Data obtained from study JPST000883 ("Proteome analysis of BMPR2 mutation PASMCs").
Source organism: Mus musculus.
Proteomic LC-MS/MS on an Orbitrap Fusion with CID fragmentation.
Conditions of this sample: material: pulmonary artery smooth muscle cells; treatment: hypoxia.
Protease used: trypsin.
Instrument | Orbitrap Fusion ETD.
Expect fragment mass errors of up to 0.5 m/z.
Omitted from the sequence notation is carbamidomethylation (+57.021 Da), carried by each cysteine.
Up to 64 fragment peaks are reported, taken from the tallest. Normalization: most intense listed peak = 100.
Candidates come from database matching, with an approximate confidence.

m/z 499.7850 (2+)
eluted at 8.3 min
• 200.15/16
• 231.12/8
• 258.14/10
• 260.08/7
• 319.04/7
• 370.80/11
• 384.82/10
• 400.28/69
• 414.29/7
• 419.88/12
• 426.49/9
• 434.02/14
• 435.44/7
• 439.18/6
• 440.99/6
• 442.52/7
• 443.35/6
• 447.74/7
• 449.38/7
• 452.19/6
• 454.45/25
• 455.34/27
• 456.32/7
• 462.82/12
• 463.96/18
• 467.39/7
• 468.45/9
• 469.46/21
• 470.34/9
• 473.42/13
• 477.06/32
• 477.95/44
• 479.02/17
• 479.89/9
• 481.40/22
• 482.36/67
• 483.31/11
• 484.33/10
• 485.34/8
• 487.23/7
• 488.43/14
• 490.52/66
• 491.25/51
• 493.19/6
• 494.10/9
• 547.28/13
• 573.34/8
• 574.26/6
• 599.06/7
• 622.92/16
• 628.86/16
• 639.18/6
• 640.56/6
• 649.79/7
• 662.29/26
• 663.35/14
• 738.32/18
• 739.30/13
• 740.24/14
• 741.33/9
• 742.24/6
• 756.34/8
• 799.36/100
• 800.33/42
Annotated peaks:
260.08 → y2
662.29 → y6
799.36 → y7
400.28 → y7++
200.15 → b2
452.19 → b4
319.04 → b3-H2O
547.28 → y5 or b5-H2O
490.52 → precursor-H2O++
663.35 → y6 iso1
800.33 → y7 iso1
Top hit: AKHDISSIK
Match confidence: very strong
Close rivals: nothing close
Chemical formula: C43H75N13O14
Calculated mass: 997.5556 Da
Error: -0.2 ppm
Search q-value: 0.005
Protein match: Procollagen-lysine,2-oxoglutarate 5-dioxygenase 2 (Plod2, Q9R0B9)
Location: 350-358
Precursor neutral mass: 997.555 Da